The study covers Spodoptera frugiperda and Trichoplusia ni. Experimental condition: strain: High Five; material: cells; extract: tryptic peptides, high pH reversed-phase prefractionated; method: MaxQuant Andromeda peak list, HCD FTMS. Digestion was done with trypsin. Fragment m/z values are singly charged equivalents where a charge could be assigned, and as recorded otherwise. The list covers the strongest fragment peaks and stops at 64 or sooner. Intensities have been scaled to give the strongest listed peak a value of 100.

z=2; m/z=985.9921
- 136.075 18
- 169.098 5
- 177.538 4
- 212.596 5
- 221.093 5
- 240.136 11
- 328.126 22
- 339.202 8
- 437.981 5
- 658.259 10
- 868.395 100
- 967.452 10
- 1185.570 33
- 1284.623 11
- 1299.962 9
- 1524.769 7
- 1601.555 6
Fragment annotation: 328.126 is y3 +HGD | 658.259 is y6 +SGW | 868.395 is y8 +PI | 1185.570 is y11 +AFV | 169.098 is internal-PA | 221.093 is internal-GY | 240.136 is internal-PAA | 339.202 is internal-PAAV | 136.075 is Y immonium
Sequence: IGYNPAAVAFVPISGWHGD (0.90)
PTMs: none
Calculated mass: 1969.9686 Da
Intensity explained: 79%
Backbone bonds with an ion: 4 of 18
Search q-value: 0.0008
Observed mass: 1969.970 Da
Termini: one end was not made by the enzyme
Residues whose order the peaks leave open: I1-V8, A9-V11, P12-I13, S14-W16, H17-D19